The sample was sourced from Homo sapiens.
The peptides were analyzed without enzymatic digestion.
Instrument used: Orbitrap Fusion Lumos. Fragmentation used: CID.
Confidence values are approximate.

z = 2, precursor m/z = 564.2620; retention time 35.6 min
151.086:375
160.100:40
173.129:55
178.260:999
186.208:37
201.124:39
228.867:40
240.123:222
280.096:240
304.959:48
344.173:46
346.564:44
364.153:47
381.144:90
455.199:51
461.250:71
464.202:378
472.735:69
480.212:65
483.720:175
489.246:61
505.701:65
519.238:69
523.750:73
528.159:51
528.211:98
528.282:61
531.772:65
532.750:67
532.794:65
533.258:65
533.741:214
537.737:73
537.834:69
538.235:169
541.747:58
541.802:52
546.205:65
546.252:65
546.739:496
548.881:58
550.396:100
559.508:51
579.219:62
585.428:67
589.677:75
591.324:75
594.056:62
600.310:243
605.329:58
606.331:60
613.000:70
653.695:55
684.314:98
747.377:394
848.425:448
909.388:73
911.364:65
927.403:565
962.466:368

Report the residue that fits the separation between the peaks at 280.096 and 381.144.
Gap: 101.048 | Match: threonine (T) | Residue mass: 101.048

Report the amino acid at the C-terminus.
That is methionine (M).

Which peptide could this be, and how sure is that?
SLNERFTNM(+15.99)
Reliability: 0.99

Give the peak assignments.
173.129 is a2, 201.124 is b2, 280.096 is y2, 381.144 is y3, 455.199 is y7-H2O^2+, 464.202 is y7^2+, 472.735 is b8-H2O^2+, 528.211 is y4, 600.310 is b5, 684.314 is y5, 747.377 is b6, 848.425 is b7, 909.388 is y7-H2O, 927.403 is y7, 962.466 is b8

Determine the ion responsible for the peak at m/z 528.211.
m/z 528.211 is y4: the last 4 residues (FTNM), charge 1+.

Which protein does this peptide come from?
Chromatin target of PRMT1 protein (CHTOP, Q9Y3Y2), residues 18 to 26.

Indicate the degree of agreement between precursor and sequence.
The expected m/z is 564.2611, making the error +1.5 ppm.